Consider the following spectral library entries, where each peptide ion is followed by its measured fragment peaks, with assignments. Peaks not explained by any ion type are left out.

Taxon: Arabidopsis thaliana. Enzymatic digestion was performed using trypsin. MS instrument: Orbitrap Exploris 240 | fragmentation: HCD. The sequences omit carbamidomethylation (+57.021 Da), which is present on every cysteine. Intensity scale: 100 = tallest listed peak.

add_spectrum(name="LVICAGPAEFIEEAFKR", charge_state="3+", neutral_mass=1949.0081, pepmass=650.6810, peaks=[(120.081, 100, "imm F"), (185.165, 40, "a2"), (213.161, 30, "b2"), (779.417, 15, "y6"), (133.044, 15, "imm C(cam)"), (175.121, 14, "y1"), (697.866, 11, "y12++ 13C"), (892.494, 10, "y7"), (1168.605, 9, "y9"), (697.364, 8, "y12++"), (732.882, 8, "y13++"), (812.897, 7, "y14++"), (261.162, 6, "y4++"), (289.098, 5, "int. CAG"), (869.450, 5, "y15++")])
Confidence in the match: 99%

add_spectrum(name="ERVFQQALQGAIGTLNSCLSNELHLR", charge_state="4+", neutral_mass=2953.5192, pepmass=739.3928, peaks=[(859.447, 100, "b7"), (807.411, 75, "y14++"), (972.530, 61, "b8"), (430.226, 56, "b7++"), (868.469, 50, "y7"), (120.081, 47, "imm F"), (1342.658, 44, "y11"), (579.308, 40, "b10++"), (927.983, 39, "y17++"), (788.409, 38, "b6"), (394.706, 37, "b6++"), (175.120, 36, "y1"), (983.503, 35, "y18-NH3++"), (660.349, 32, "b5"), (425.264, 32, "y3"), (981.549, 29, "y8"), (288.204, 28, "y2"), (1141.579, 25, "y9"), (257.126, 20, "int. QQ"), (944.539, 20, "a8"), (671.831, 19, "y11++"), (538.346, 19, "y4"), (242.151, 18, "int. LQ"), (798.901, 17, "y14-NH3++"), (728.370, 17, "y12++"), (919.466, 17, "y17-NH3++"), (781.436, 16, "y6"), (171.114, 16, "int. IG"), (992.009, 16, "y18++"), (778.898, 15, "y13++"), (186.088, 15, "int. QG"), (421.715, 15, "b7-NH3++"), (532.291, 14, "b4"), (614.820, 14, "b11++"), (486.767, 13, "b8++"), (228.134, 13, "int. LN"), (1613.806, 13, "y14"), (330.679, 13, "b5++"), (299.173, 12, "int. LQG"), (271.181, 11, "y2-NH3"), (855.447, 11, "b16-NH3++")])
Confidence in the match: 99%

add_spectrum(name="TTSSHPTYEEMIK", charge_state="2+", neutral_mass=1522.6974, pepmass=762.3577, peaks=[(1010.487, 100, "y8"), (147.113, 60, "y1"), (129.103, 50, "y1-H2O"), (110.072, 47, "imm H"), (130.087, 32, "y1-NH3"), (1264.507, 31, "b11"), (486.231, 30, "a5"), (1133.469, 27, "b10"), (514.228, 24, "b5"), (496.213, 23, "b5-H2O"), (260.200, 22, "y2"), (203.104, 16, "b2"), (751.296, 15, "int. PTYEEM"), (391.239, 10, "y3"), (753.861, 10, "prec-H2O++ 13C"), (185.093, 10, "b2-H2O"), (175.107, 9, "a2"), (503.223, 9, "int. EEMI"), (1321.594, 9, "y11"), (1147.543, 8, "y9"), (913.438, 8, "y7"), (567.245, 8, "b10++"), (272.127, 8, "b3-H2O"), (620.259, 7, "int. PTYEE"), (225.101, 7, "int. SH"), (993.479, 7, "y8-NH3"), (712.345, 7, "y12++ 13C"), (520.277, 7, "y4"), (753.354, 7, "prec-H2O++"), (711.841, 7, "y12++"), (1378.620, 6, "b12 13C"), (992.479, 6, "y8-H2O"), (502.720, 6, "b9++"), (235.119, 6, "int. HP"), (245.133, 6, "int. MI"), (1377.613, 6, "b12")])
Confidence in the match: 99%